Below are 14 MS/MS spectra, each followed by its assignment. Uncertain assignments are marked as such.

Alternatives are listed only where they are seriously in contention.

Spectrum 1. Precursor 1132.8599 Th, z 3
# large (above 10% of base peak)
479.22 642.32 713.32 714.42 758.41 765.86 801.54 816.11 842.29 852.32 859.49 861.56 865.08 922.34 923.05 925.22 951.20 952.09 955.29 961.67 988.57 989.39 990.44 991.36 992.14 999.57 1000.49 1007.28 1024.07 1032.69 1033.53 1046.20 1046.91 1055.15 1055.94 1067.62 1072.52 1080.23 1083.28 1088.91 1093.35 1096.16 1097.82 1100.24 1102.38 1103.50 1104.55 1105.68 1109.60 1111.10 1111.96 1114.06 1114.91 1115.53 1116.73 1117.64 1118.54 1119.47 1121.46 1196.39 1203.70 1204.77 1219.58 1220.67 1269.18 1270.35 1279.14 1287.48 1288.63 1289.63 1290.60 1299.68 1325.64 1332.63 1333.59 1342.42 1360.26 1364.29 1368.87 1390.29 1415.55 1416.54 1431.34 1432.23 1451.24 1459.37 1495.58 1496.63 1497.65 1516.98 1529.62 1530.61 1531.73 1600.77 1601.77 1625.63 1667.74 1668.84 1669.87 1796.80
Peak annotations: y4 479.22 | y5 +Y 642.32 | y6 +A 713.32 | y7 +E 842.29 | y8 +F 989.39 | y9 +L 1102.38 | y11 +GQ 1287.48 | y12 +Q 1415.55 | y13 +N 1529.62 | y14 +A 1600.77 | y16^2 +GA 865.08 | y17^2 +D 922.34 | y18^2 +G 951.20 | y19^2 +Y 1032.69 | y20^2 +L 1088.91 | y23^2 +C[+57.0215]VT 1269.18 | y24^2 +I 1325.64 | y26^2 +PN 1431.34 | b7 859.49 | b9 +C[+57.0215]V 1118.54 | b10 +T 1219.58 | b11 +L 1332.63 | b14 +YGD 1667.74 | b19^2 1055.15 | b24^2 1342.42 | b26^2 +AY 1459.37 | b29^2 +NM[+15.9949]A 1625.63 | b12 or y27^2 1495.58 | y6 iso1 714.42 | y8 iso1 990.44 | y9 iso1 1103.50 | b9 iso1 1119.47 | y11 iso1 1288.63 | y12 iso1 1416.54 | y13 iso1 1530.61 | y14 iso1 1601.77 | b14 iso1 1668.84
ID: YENKPNIC[+57.0215]VTLYGDGAANQGQLFEAYNM[+15.9949]AK as its M+1 isotope, weak / YEN[+0.9840]KPNIC[+57.0215]VTLYGDGAANQGQLFEAYNM[+15.9949]AK, very weak / YENKPN[+0.9840]IC[+57.0215]VTLYGDGAANQGQLFEAYNM[+15.9949]AK, very weak
Observed mass: 3395.558 Da (M+1 peak)

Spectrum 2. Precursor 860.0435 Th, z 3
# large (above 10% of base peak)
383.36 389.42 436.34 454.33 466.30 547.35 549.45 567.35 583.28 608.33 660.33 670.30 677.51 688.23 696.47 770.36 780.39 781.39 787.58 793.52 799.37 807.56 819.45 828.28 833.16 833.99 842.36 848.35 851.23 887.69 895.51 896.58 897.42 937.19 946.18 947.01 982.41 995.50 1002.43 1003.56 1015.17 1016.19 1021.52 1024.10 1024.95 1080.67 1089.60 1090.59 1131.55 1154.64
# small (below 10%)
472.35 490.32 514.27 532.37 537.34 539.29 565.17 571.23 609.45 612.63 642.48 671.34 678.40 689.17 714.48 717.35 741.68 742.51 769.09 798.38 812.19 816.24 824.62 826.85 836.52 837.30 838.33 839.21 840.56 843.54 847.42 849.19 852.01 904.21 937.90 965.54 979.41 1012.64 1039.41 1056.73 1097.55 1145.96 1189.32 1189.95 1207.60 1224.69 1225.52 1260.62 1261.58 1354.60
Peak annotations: y3 +YQR 466.30 | y4 +A 537.34 | y5 +A 608.33 | y7 +GD 780.39 | y8 +D 895.51 | y9 +S 982.41 | y11 +QN 1224.69 | y12^2 +E 677.51 | y14^2 +SV 770.36 | y16^2 +N[+0.9840]H 896.58 | y17^2 +V 946.18 | y18^2 +V 995.50 | y19^2 +G 1024.10 | y20^2 +M 1089.60 | b5 532.37 | b7 +GV 688.23 | b10 +VN[+0.9840]H 1039.41 | b12 +SV 1225.52 | b13 +E 1354.60 | b16^2 +QNS 842.36 | b5-H2O 514.27 | b6-H2O 571.23 | b7-H2O 670.30 | a7 660.33 | b20^2 or b10-H2O 1021.52 | y5 iso1 609.45 | b7-H2O iso1 671.34 | b7 iso1 689.17
ID: EAAEMGVVN[+0.9840]HSVEQNSDGDAAYQR, moderate / EAAEMGVVNHSVEQN[+0.9840]SDGDAAYQR, very weak
The doubt is over which residue is modified.
Observed mass: 2577.109 Da

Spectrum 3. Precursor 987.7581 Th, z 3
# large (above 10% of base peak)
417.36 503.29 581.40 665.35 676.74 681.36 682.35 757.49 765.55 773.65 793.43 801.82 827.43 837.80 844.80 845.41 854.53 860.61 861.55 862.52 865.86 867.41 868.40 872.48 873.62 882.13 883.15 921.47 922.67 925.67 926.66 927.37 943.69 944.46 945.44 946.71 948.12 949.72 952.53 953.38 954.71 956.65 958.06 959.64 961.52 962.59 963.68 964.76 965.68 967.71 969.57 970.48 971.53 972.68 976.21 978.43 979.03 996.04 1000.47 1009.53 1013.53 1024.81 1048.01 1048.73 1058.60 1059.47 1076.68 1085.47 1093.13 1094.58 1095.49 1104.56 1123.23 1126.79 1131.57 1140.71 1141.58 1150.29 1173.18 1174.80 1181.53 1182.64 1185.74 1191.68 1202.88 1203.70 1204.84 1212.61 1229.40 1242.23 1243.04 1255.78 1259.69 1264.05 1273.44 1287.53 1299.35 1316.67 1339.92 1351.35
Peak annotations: y3 +NQR 417.36 | y5 +TY 681.36 | y6 +W 867.41 | y9 +GQE 1181.53 | y13^2 837.80 | y16^2 +N[+0.9840]DL 1009.53 | y18^2 +AV 1094.58 | y21^2 +DSQ 1259.69 | b7 845.41 | b8 +V 944.46 | b9 +N[+0.9840] 1059.47 | b11 +DL 1287.53 | b18^2 1048.01 | b20^2 +WT 1191.68 | b20-H2O^2 1182.64 | y5 iso1 682.35 | y6 iso1 868.40 | b8 iso1 945.44
ID: EQWDSQAVN[+0.9840]DLQDSYGQEWTYNQR, moderate / EQWDSQAVNDLQDSYGQ[+0.9840]EWTYNQR, very weak / EQWDSQAVNDLQ[+0.9840]DSYGQEWTYNQR, very weak
The doubt is over which residue is modified.
Observed mass: 2960.252 Da

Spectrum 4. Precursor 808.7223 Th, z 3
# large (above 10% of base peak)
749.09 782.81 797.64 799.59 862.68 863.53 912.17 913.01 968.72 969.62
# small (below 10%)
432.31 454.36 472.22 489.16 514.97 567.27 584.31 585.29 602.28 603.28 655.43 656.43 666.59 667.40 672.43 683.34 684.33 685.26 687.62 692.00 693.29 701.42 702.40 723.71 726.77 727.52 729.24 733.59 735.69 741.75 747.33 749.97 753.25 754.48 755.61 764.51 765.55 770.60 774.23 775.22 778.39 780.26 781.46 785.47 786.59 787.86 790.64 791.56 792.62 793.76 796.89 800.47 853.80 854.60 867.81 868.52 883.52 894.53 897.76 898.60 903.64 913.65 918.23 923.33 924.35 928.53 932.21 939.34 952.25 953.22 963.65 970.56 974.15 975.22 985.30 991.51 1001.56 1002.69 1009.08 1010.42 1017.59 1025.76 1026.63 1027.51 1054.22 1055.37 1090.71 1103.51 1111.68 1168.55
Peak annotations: y5 655.43 | y13^2 749.09 | y15^2 +NI 862.68 | y16^2 +V 912.17 | y17^2 +L 968.72 | b5 489.16 | b6 +L 602.28 | b7 +V 701.42 | b9 +NI 928.53 | b6 iso1 603.28 | y5 iso1 656.43 | b7 iso1 702.40
ID: DSN[+0.9840]GNLVNINNADIQADPFVHR, strong / DSNGN[+0.9840]LVNINNADIQADPFVHR, very weak
The doubt is over which residue is modified.
Modified residues: deamidation on N3; Backbone bonds with an ion: 5 of 21; Observed mass: 2423.145 Da

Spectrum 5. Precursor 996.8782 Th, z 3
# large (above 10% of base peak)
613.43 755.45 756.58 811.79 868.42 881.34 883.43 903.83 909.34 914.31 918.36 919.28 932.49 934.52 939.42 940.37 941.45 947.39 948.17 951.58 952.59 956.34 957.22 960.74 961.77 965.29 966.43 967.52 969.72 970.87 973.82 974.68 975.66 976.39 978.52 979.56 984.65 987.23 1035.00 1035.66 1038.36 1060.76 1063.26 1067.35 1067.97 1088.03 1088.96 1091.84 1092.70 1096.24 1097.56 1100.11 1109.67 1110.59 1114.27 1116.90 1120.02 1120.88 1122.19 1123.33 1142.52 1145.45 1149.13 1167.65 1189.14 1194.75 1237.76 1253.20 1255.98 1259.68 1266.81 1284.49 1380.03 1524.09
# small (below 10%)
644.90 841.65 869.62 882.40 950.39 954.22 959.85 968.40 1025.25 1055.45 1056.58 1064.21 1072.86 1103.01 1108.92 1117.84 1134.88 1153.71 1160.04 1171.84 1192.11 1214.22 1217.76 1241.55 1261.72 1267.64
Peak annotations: y6 755.45 | y7 +L 868.42 | b6 613.43 | b19^2 975.66 | b20^2 +V 1025.25 | b21^2 +A 1060.76 | b10-H2O 978.52 | y17^2 or b18^2 940.37 | b11-NH3 or y10-NH3 1092.70 | y10 or b11 1109.67 | b12 or y23^2 1237.76 | y7 iso1 869.62
ID: EAAELVGINVLQLISDNVAVALNYGVFR as its M+1 isotope, strong
Modified residues: none; Backbone bonds with an ion: 5 of 27; Observed mass: 2987.613 Da (M+1 peak)

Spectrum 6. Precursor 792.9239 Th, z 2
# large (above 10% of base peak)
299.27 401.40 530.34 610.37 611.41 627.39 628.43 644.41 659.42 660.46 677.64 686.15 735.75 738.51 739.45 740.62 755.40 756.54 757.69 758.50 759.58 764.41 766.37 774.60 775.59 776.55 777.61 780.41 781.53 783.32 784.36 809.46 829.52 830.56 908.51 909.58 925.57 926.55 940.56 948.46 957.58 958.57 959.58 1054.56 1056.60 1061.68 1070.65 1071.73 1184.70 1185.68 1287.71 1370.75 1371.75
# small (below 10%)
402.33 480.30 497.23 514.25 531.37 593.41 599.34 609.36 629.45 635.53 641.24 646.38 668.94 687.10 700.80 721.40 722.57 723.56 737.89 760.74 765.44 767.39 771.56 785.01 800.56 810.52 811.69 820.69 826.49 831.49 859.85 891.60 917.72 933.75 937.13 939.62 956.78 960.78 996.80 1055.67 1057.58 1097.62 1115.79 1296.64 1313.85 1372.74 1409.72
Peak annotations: y3 +LLR 401.40 | y4 +E 530.34 | y5 +E 659.42 | y6 +V 758.50 | y7 +A 829.52 | y8 +Q 957.58 | y9 +I 1070.65 | y10 +N 1184.70 | y11 +E 1313.85 | y12 +G 1370.75 | y12^2 686.15 | b5 514.25 | b6 +I 627.39 | b7 +Q 755.40 | b8 +A 826.49 | b9 +V 925.57 | b10 +E 1054.56 | b12 +EL 1296.64 | b13 +L 1409.72 | y8-H2O 939.62 | y8-NH3 940.56 | b5-NH3 497.23 | b6-H2O 609.36 | b6-NH3 610.37 | b8-NH3 809.46 | b9-NH3 908.51 | a6 599.34 | parent-H2O^2 783.32 | parent-NH3^2 784.36 | y4 iso1 531.37 | b6-NH3 iso1 611.41 | b6 iso1 628.43 | y5 iso1 660.46 | b7 iso1 756.54 | y6 iso1 759.58 | b8-NH3 iso1 810.52 | y7 iso1 830.56 | b9 iso1 926.55 | y8 iso1 958.57 | b10 iso1 1055.67 | y9 iso1 1071.73 | y10 iso1 1185.68 | y12 iso1 1371.75
ID: NVGENIQAVEELLR as its M+1 isotope, very strong
Modified residues: none; Backbone bonds with an ion: 12 of 13; Observed mass: 1583.833 Da (M+1 peak)

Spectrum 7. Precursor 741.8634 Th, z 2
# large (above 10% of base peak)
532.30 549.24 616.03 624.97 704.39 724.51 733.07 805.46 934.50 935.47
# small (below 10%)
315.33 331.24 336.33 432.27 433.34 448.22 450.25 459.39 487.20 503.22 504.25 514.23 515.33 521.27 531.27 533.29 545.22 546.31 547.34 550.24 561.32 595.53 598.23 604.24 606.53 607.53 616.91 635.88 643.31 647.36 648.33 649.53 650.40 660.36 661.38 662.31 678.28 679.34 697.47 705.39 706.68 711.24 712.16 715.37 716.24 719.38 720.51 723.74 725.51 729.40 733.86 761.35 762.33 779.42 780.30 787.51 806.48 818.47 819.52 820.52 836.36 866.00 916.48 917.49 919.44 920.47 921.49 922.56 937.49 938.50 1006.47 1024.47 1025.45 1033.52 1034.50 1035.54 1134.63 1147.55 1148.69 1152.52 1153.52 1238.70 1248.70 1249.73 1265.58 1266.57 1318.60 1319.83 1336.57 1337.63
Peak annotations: y9 1033.52 | b5 450.25 | b11 1152.52 | b12 +I 1265.58 | b13 +A 1336.57 | b5-H2O 432.27 | b6-NH3 561.32 | b7-H2O 661.38 | b12-NH3 1248.70 | b13-H2O 1318.60 | parent-H2O^2 733.07 | b11 iso1 1153.52 | b12-NH3 iso1 1249.73 | b12 iso1 1266.57 | b13 iso1 1337.63
ID: YGAGTQTTEGWIAK, moderate
Observed mass: 1481.712 Da

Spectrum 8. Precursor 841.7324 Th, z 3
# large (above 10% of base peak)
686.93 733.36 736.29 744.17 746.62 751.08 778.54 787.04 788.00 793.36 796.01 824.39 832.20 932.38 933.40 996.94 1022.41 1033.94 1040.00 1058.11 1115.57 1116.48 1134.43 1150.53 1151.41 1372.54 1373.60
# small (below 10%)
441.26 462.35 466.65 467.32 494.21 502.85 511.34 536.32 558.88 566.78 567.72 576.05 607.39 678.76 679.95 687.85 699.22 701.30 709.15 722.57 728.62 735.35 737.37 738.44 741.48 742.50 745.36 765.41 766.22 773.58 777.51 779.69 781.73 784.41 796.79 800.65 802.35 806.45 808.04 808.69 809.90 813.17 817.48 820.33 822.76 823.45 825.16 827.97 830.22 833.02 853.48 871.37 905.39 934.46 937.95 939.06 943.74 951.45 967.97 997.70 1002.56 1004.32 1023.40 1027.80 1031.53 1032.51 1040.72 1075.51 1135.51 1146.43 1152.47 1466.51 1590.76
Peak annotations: y4 536.32 | y6 +EA 736.29 | y8 +PV 932.38 | y8^2 466.65 | y9 +V 1031.53 | y10 +D 1146.43 | y12 +PE 1372.54 | y12^2 686.93 | y13^2 +Q 751.08 | b7 765.41 | b10 +GTV 1022.41 | b11 +Q 1150.53 | b11^2 576.05 | b14^2 +PED 746.62 | b15 +V 1590.76 | b15^2 796.01 | b20^2 1058.11 | b9-H2O 905.39 | b15-H2O^2 787.04 | b7 iso1 766.22 | y8 iso1 933.40 | b10 iso1 1023.40 | y9 iso1 1032.51 | b11 iso1 1151.41 | y12 iso1 1373.60
ID: LHEEQGAGTVQPEDVPVEAQC[+57.0215]TK as its M+1 isotope, very strong
Modified residues: carbamidomethylation on C21; Backbone bonds with an ion: 9 of 22; Observed mass: 2522.175 Da (M+1 peak)

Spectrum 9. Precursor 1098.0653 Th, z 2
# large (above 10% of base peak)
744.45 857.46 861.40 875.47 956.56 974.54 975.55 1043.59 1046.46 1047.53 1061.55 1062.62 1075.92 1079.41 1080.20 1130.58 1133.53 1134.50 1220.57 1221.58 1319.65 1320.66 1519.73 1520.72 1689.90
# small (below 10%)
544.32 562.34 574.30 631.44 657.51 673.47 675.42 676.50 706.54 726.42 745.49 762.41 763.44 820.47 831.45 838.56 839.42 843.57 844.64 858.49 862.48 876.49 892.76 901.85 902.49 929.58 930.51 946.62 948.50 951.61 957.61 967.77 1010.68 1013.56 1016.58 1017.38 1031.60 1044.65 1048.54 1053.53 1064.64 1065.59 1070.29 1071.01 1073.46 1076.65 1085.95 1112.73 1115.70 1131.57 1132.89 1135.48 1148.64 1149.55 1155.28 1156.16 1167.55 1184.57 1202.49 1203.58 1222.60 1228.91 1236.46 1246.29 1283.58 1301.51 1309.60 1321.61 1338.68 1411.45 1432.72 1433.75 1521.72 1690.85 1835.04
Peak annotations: y7 820.47 | y9 +PE 1046.46 | y10 +S 1133.53 | y11 +S 1220.57 | y12 +V 1319.65 | y13 +L 1432.72 | y14 +S 1519.73 | y16 +GL 1689.90 | y18^2 +VI 951.61 | b5 562.34 | b6 +L 675.42 | b7 +S 762.41 | b8 +L 875.47 | b9 +V 974.54 | b10 +S 1061.55 | b11 +S 1148.64 | y11-H2O 1202.49 | y12-H2O 1301.51 | b5-H2O 544.32 | b7-H2O 744.45 | b8-H2O 857.46 | b9-H2O 956.56 | b10-H2O 1043.59 | b11-H2O 1130.58 | a9 946.62 | b6 iso1 676.50 | b7-H2O iso1 745.49 | b8 iso1 876.49 | b9-H2O iso1 957.61 | b9 iso1 975.55 | b10-H2O iso1 1044.65 | y9 iso1 1047.53 | b10 iso1 1062.62 | b11-H2O iso1 1131.57 | y10 iso1 1134.50 | b11 iso1 1149.55 | y11 iso1 1221.58 | y12 iso1 1320.66 | y13 iso1 1433.75 | y14 iso1 1520.72 | y16 iso1 1690.85
ID: EYVIGLSLVSSPENTEDTIK as its M+1 isotope, very strong
Modified residues: none; Backbone bonds with an ion: 10 of 19; Observed mass: 2194.116 Da (M+1 peak)

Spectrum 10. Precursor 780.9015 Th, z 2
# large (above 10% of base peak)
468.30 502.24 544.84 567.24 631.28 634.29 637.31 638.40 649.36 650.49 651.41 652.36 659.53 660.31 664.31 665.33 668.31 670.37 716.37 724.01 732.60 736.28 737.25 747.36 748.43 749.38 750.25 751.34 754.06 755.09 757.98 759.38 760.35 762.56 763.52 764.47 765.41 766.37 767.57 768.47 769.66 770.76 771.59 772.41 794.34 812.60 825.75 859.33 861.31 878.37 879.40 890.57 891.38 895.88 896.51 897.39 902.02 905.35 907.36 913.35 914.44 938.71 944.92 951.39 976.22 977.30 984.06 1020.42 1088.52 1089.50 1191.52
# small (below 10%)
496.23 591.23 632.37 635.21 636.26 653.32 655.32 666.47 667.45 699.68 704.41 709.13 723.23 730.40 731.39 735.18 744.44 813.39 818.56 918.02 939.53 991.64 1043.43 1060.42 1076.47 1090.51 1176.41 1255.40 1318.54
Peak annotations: y4 496.23 | y5 +A 567.24 | y6 +P 664.31 | y8 +IL 890.57 | y9 +T 991.64 | y10 +P 1088.52 | y12^2 +DN 659.53 | b6 670.37 | b8 +IL 896.51 | b7-H2O 765.41 | b8-H2O 878.37 | parent-H2O^2 771.59 | y6 iso1 665.33 | y8 iso1 891.38 | b8 iso1 897.39 | y10 iso1 1089.50
ID: EIDNPTILPAGEYK as its M+1 isotope, very strong
Modified residues: none; Backbone bonds with an ion: 7 of 13; Observed mass: 1559.788 Da (M+1 peak)

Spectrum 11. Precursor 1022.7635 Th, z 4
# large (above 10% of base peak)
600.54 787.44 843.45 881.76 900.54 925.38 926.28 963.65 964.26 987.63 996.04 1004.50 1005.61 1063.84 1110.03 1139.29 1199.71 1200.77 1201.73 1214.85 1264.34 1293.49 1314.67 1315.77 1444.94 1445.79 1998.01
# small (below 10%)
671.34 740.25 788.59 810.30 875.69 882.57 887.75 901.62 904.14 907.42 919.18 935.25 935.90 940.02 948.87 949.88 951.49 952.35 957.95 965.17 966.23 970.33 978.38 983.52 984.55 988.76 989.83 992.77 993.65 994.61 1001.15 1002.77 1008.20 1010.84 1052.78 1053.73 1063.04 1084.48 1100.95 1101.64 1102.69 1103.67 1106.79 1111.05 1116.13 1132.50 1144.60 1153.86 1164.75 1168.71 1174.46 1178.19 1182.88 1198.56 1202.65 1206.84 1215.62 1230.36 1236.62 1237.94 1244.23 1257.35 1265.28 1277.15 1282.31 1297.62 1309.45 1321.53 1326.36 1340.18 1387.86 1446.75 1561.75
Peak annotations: y8 787.44 | y9 +I 900.54 | y12 +PSD 1199.71 | y12^2 600.54 | y13 +D 1314.67 | y27^3 964.26 | b11 1198.56 | b17^2 966.23 | b20^2 +GDD 1110.03 | b22^2 +PL 1214.85 | b22^3 810.30 | b23^2 +V 1264.34 | b23^3 843.45 | b24^3 +D 881.76 | b25^3 +M 925.38 | b26^2 +D 1444.94 | b26^3 963.65 | b27^3 +P 996.04 | y13-NH3 1297.62 | y8 iso1 788.59 | y9 iso1 901.62 | y12 iso1 1200.77 | y13 iso1 1315.77
ID: IPGAQVEINEFKAEFEKGDDPLVDMDPSDINSVAGVLK as its M+1 isotope, strong
Modified residues: none; Backbone bonds with an ion: 11 of 37; Observed mass: 4087.025 Da (M+1 peak)

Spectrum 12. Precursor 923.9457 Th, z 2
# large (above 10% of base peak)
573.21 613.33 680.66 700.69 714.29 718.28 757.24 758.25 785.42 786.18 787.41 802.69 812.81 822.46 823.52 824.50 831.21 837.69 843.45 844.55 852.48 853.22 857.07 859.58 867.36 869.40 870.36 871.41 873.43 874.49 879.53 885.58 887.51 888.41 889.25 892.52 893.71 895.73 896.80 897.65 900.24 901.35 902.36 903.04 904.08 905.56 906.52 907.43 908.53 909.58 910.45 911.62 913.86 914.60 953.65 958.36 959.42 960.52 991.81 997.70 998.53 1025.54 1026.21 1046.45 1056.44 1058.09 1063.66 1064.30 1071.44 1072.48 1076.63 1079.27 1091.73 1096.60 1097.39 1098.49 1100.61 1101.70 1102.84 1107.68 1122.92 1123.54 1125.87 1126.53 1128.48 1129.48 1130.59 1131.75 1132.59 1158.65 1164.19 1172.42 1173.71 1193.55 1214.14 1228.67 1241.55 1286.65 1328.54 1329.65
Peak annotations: y5 613.33 | y6 +T 714.29 | y7 +E 843.45 | y8 +D 958.36 | y9 +I 1071.44 | y10 +G 1128.48 | y11 +L 1241.55 | y12 +S 1328.54 | b6 718.28 | b8 +GI 888.41 | b10 +DE 1132.59 | parent-H2O^2 914.60 | b8 iso1 889.25 | y8 iso1 959.42 | y10 iso1 1129.48 | y12 iso1 1329.65
ID: EFLQSLGIDETTSYSR as its M+1 isotope, strong
Modified residues: none; Backbone bonds with an ion: 8 of 15; Observed mass: 1845.877 Da (M+1 peak)

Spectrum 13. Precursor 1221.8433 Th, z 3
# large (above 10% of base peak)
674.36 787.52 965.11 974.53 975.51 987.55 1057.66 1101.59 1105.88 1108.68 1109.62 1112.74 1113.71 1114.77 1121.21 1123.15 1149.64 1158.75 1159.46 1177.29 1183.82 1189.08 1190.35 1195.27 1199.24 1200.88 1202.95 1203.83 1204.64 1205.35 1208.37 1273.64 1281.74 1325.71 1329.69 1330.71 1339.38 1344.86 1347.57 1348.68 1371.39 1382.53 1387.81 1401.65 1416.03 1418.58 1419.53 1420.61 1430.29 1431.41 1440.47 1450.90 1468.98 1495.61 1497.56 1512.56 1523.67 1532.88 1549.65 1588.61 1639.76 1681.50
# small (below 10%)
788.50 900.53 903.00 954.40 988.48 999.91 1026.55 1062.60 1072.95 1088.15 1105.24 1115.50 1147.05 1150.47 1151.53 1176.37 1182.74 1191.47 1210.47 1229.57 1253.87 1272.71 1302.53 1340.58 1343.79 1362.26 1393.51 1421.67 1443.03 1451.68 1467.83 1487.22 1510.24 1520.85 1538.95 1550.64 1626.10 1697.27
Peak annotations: y5 674.36 | y6 +I 787.52 | y7 +I 900.53 | y8 +S 987.55 | y10 +NQ 1229.57 | y19^2 1158.75 | y22^2 +SFV 1325.71 | y25^2 +DDN 1497.56 | b11 1347.57 | b12 +A 1418.58 | b13 +M 1549.65 | b25^2 1495.61 | b27^2 +C[+57.0215]Q 1639.76 | b12-NH3 1401.65 | b23^2 or y23^2 1382.53 | y6 iso1 788.50 | y8 iso1 988.48 | b11 iso1 1348.68 | b12 iso1 1419.53 | b13 iso1 1550.64
ID: LYDFMDDNSFVAMC[+57.0215]DC[+57.0215]SFTN[+0.9840]NQSIIC[+57.0215]QNPR, weak / LYDFMDDNSFVAMC[+57.0215]DC[+57.0215]SFTNNQSIIC[+57.0215]QNPR as its M+1 isotope, very weak / LYDFMDDNSFVAMC[+57.0215]DC[+57.0215]SFTNN[+0.9840]QSIIC[+57.0215]QNPR, very weak / LYDFMDDN[+0.9840]SFVAMC[+57.0215]DC[+57.0215]SFTNNQSIIC[+57.0215]QNPR, very weak
Observed mass: 3662.508 Da

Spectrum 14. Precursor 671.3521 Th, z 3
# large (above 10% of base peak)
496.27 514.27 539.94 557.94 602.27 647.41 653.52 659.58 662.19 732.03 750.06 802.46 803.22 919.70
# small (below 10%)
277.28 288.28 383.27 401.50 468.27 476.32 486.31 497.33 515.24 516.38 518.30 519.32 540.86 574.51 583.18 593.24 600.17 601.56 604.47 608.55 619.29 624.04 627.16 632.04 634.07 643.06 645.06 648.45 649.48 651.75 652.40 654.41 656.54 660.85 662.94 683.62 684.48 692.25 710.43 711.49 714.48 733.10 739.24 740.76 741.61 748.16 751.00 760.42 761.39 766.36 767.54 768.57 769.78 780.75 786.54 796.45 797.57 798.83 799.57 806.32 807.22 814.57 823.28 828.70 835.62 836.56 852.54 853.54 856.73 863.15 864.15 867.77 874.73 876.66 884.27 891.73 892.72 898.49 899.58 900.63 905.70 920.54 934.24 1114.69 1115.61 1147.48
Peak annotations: y2 +IR 288.28 | y4 +DI 516.38 | y5 +M 647.41 | y6 +L 760.42 | y9 +PEQ 1114.69 | y9^2 557.94 | y10^2 +T 608.55 | y13^2 +PVS 750.06 | b5 514.27 | b7 +PV 710.43 | b9 +ST 898.49 | b17^2 919.70 | b5-H2O 496.27 | b5 iso1 515.24 | y5 iso1 648.45 | b7 iso1 711.49 | y6 iso1 761.39 | b9 iso1 899.58 | y9 iso1 1115.61
ID: EVN[+0.9840]GIPVSTPEQLMDIIR, strong
Modified residues: deamidation on N3; Backbone bonds with an ion: 9 of 17; Observed mass: 2011.034 Da

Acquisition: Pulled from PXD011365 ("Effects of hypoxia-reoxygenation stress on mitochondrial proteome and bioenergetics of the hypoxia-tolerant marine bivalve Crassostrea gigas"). Origin (species): Magallana gigas. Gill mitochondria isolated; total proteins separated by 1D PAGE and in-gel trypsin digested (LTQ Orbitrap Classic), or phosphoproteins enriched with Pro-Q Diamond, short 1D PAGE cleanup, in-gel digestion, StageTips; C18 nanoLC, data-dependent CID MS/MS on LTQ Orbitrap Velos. Protease used: trypsin. MS2 resolution: low (0.5 m/z tolerance).